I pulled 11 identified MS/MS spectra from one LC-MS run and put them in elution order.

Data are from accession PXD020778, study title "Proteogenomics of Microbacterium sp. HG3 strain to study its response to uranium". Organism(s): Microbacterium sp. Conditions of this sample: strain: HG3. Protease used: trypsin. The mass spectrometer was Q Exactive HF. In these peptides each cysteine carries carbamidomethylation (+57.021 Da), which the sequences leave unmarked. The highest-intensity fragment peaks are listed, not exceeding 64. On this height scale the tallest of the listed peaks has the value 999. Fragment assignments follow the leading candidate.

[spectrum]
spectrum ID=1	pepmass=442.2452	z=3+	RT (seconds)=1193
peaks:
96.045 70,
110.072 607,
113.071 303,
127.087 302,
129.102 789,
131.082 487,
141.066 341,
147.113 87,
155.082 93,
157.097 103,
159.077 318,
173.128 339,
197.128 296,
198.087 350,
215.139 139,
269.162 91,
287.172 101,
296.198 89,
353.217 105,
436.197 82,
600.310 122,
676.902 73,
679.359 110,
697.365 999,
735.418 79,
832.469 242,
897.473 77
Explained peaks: y1 +K = 147.113, y6 = 600.310, y7 +P = 697.365, y9 +TV = 897.473, b2 +GT = 159.077, y1-H2O = 129.102, y7-H2O = 679.359, b2-H2O = 141.066, b3-H2O = 198.087, a2 = 131.082, internal PG-CO = 127.087, internal PG = 155.082, internal GV = 157.097, internal VP = 197.128, internal LT = 215.139, immonium H = 110.072
Peptide call: GTGVLTVPGSHTAK [good]

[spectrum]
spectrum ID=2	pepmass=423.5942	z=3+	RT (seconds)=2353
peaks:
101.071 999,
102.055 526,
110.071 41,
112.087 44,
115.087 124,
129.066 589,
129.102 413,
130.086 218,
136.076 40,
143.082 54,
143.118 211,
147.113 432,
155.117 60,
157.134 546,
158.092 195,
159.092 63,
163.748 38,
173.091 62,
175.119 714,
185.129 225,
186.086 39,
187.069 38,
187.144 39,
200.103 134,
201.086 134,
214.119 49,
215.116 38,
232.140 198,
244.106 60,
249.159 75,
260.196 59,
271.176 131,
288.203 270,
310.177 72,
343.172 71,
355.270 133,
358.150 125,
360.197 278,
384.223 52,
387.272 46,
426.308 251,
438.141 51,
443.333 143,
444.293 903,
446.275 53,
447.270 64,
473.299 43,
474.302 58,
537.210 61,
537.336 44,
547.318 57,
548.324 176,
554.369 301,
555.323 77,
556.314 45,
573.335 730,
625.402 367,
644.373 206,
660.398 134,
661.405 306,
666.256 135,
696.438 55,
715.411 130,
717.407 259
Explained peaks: y1 +R = 175.119, y2 +L = 288.203, y3 +V = 387.272, y4 +G = 444.293, y5 +E = 573.335, y6 +A = 644.373, y7 +A = 715.411, b3 +KLI = 355.270, b4 +A = 426.308, b5 +Q = 554.369, b6 +A = 625.402, b7 +A = 696.438, y1-NH3 = 158.092, y2-NH3 = 271.176, y5-H2O = 555.323, y5-NH3 = 556.314, b5-NH3 = 537.336, internal IAQA = 384.223, immonium Q = 101.071, immonium E = 102.055, immonium R-NH3 = 112.087
Peptide call: KLIAQAAEGVLR [firm]

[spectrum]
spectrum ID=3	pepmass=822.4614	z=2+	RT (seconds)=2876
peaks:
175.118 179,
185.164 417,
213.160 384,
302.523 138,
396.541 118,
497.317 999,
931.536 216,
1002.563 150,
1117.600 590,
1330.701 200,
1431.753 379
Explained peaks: y1 +R = 175.118, y4 +PPK = 497.317, y8 = 931.536, y9 +A = 1002.563, y10 +D = 1117.600, y13 +GGV = 1330.701, y14 +T = 1431.753, b2 +VL = 213.160, a2 = 185.164
Peptide call: VLTGGVDASALYPPKR [good]

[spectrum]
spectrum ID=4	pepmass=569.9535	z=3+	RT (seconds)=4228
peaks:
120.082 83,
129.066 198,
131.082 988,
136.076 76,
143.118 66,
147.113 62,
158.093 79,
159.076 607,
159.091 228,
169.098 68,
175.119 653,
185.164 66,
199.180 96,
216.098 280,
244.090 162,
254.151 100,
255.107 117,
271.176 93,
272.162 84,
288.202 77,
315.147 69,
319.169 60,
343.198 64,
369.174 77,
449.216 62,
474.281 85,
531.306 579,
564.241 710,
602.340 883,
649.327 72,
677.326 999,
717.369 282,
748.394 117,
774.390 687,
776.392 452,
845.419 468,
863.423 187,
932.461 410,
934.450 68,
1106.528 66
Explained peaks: y1 +R = 175.119, y2 +L = 288.202, y3 +W = 474.281, y4 +G = 531.306, y5 +A = 602.340, y6 +D = 717.369, y7 +G = 774.390, y8 +A = 845.419, y9 +S = 932.461, b4 = 564.241, b5 +L = 677.326, b6 +V = 776.392, b7 +S = 863.423, b8 +A = 934.450, b10 +GD = 1106.528, y1-NH3 = 158.093, y2-NH3 = 271.176, b2-NH3 = 255.107, a5 = 649.327, a6 = 748.394, internal AG = 129.066, internal SA-CO = 131.082, internal SA = 159.076, internal SAG = 216.098, internal AGD = 244.090, internal AGW = 315.147, internal RYE = 449.216, immonium Y = 136.076, immonium W = 159.091
Peptide call: DRYELVSAGDAGWLR [firm]

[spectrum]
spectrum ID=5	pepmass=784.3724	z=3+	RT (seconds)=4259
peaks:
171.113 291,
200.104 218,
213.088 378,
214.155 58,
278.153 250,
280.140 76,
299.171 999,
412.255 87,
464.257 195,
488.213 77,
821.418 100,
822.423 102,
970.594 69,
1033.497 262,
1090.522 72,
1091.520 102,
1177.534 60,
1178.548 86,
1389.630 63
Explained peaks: y2 +MK = 278.153, y4 +SV = 464.257, y9 = 821.418, y11 +PD = 1033.497, y12 +G = 1090.522, b2 +VA = 171.113, b3 +Q = 299.171, b4 +L = 412.255, internal AQ = 200.104, internal PD = 213.088, internal PDFGA = 488.213, y9 isotope = 822.423
Peptide call: VAQLPDFGAGAM[Oxidation]SGPDGGSGVSVMK [good]

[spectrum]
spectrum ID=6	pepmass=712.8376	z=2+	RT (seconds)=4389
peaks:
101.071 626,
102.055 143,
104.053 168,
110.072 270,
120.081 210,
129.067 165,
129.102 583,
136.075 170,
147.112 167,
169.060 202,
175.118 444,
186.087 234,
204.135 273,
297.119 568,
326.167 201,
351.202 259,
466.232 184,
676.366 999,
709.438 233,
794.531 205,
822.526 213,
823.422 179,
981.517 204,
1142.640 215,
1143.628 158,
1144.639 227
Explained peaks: y1 +K = 147.112, y2 +G = 204.135, y3 +F = 351.202, y4 +D = 466.232, y6 +PL = 676.366, y7 +F = 823.422, y9 +GT = 981.517, y1-H2O = 129.102, b2-H2O = 169.060, b3-H2O = 297.119, a1 = 102.055, internal GQ = 186.087, immonium Q = 101.071, immonium F = 120.081
Peptide call: EGQEGTFPLDFGK [firm]

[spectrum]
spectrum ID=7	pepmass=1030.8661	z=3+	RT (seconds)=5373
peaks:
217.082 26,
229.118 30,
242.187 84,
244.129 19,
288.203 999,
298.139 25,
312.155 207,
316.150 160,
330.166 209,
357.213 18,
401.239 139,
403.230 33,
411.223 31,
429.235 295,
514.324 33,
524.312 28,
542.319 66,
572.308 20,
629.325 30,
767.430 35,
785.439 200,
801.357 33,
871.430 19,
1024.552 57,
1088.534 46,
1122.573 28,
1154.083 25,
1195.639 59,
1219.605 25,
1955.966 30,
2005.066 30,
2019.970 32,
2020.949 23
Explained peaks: y2 +LR = 288.203, y3 +D = 403.230, y5 +PE = 629.325, b3 +LSE = 330.166, b4 +V = 429.235, b5 +L = 542.319, b7 +KD = 785.439, y9-CH4SO = 1024.552, b3-H2O = 312.155, b4-H2O = 411.223, b5-H2O = 524.312, b7-H2O = 767.430, a4 = 401.239, a5 = 514.324, internal SE = 217.082, internal EV = 229.118, internal LK = 242.187, internal KD = 244.129, internal SEV-H2O = 298.139, internal SEV = 316.150, internal LKD = 357.213
Peptide call: LSEVLKDPNGLAFTVGFVDGVM[Oxidation]RPEDLR [good]

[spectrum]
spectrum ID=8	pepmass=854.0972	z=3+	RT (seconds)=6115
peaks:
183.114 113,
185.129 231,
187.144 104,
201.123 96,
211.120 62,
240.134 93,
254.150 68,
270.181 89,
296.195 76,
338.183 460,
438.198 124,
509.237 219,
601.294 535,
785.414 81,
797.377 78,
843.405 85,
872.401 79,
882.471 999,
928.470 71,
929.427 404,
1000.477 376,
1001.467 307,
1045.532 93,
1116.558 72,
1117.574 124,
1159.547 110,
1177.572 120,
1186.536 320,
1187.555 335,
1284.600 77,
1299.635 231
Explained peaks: y5 = 601.294, y7 +AI = 785.414, y8 +P = 882.471, y9 +Y = 1045.532, y10 +A = 1116.558, b9 = 928.470, b8-H2O = 797.377
Peptide call: DSGNTQLVLLACTAAYPAIPEEAR [good]

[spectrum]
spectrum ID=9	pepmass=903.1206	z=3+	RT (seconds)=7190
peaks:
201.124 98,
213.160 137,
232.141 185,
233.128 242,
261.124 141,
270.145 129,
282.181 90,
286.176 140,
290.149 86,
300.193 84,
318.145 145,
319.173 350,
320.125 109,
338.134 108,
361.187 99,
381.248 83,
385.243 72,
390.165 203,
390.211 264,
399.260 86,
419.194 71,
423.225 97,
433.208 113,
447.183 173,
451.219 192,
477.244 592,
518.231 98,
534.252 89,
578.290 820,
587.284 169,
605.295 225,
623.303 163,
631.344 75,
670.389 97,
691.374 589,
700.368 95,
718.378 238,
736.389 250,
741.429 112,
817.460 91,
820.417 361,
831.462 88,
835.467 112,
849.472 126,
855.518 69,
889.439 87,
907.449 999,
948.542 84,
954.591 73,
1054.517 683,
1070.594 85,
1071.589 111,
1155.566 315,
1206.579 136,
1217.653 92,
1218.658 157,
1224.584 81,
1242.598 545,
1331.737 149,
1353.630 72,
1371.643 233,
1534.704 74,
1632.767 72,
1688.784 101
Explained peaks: y2 +GR = 232.141, y3 +S = 319.173, y4 +A = 390.211, y5 +S = 477.244, y6 +T = 578.290, y7 +L = 691.374, y8 +E = 820.417, y9 +S = 907.449, y10 +F = 1054.517, y11 +T = 1155.566, y12 +S = 1242.598, y13 +E = 1371.643, y14 +Y = 1534.704, y16 +GP = 1688.784, b2 +IS = 201.124, b4 +SY = 451.219, b7 +ITA = 736.389, b8 +L = 849.472, b9 +V = 948.542, y9-H2O = 889.439, y12-H2O = 1224.584, y13-H2O = 1353.630, b3-H2O = 270.145, b4-H2O = 433.208, b7-H2O = 718.378, b8-H2O = 831.462, a4 = 423.225, internal LV = 213.160, internal PY-CO = 233.128, internal PY = 261.124, internal ITA = 286.176, internal GPY = 318.145, internal SSY-H2O = 320.125, internal SSY = 338.134, internal TALV = 385.243, internal PYE = 390.165, internal ITAL = 399.260
Peptide call: ISSYITALVAGPYESTFSELTSASGR [firm]

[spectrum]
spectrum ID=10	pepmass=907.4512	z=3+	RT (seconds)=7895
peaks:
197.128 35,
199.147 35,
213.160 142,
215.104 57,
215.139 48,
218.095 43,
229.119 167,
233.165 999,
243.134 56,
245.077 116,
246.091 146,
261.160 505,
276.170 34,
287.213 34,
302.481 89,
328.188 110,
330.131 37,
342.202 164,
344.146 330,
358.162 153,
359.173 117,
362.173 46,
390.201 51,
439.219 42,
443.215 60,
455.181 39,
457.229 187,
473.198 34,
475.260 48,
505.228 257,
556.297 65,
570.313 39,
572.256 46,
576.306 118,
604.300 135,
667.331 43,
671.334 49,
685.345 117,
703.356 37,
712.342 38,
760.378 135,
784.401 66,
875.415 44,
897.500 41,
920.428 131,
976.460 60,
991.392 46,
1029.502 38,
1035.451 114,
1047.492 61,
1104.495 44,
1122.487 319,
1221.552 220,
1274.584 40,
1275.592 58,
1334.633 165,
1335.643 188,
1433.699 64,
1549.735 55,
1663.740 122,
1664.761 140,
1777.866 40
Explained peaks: y8 = 920.428, y9 +D = 1035.451, y10 +S = 1122.487, y11 +V = 1221.552, y12 +L = 1334.633, y13 +V = 1433.699, b2 +FL = 261.160, b3 +E = 390.201, b4 +D = 505.228, b5 +V = 604.300, y2-H2O = 243.134, a2 = 233.165, a5 = 576.306, internal VI = 213.160, internal DV = 215.104, internal VE = 229.119, internal ED = 245.077, internal DVI = 328.188, internal IVE = 342.202, internal EDV = 344.146, internal LED = 358.162, internal LEDV = 457.229, y12 isotope = 1335.643
Peptide call: FLEDVIVEINDVLVSDHAGHQEEL [good]

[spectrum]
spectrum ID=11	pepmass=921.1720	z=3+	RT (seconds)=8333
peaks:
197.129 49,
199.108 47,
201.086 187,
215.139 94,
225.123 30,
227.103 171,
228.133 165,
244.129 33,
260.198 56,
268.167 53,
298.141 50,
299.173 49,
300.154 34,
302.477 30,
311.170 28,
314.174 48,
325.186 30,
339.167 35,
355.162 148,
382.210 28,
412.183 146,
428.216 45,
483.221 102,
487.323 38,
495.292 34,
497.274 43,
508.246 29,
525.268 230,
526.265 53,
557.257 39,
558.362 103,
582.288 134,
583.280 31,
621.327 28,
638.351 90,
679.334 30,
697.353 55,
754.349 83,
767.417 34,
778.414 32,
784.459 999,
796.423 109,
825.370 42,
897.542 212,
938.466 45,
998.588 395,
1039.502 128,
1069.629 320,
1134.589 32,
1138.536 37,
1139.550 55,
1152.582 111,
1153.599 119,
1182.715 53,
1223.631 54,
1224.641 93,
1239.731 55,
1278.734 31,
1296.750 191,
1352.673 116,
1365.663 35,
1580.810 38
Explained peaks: y2 +IK = 260.198, y4 +NI = 487.323, y5 +A = 558.362, y7 +PE = 784.459, y8 +L = 897.542, y9 +T = 998.588, y10 +A = 1069.629, y11 +L = 1182.715, y12 +G = 1239.731, y13 +G = 1296.750, b2 +LT = 215.139, b6 = 697.353, b7 +V = 796.423, b10 +GDA = 1039.502, b11 +L = 1152.582, b12 +A = 1223.631, b13 +E = 1352.673, y13-H2O = 1278.734, b2-H2O = 197.129, b6-H2O = 679.334, b7-H2O = 778.414, b11-H2O = 1134.589, internal TP = 199.108, internal AE = 201.086, internal PE = 227.103, internal QV = 228.133, internal PEA = 298.141, internal ANI = 299.173, internal DAL = 300.154, internal LAE = 314.174, internal PEQ = 355.162, internal PEAN = 412.183, internal EANI = 428.216, internal PEQQ = 483.221, internal PEANI = 525.268, internal PEQQV = 582.288, internal PEANII = 638.351
Peptide call: LTPEQQVGDALAELGGLATLPEANIIK [firm]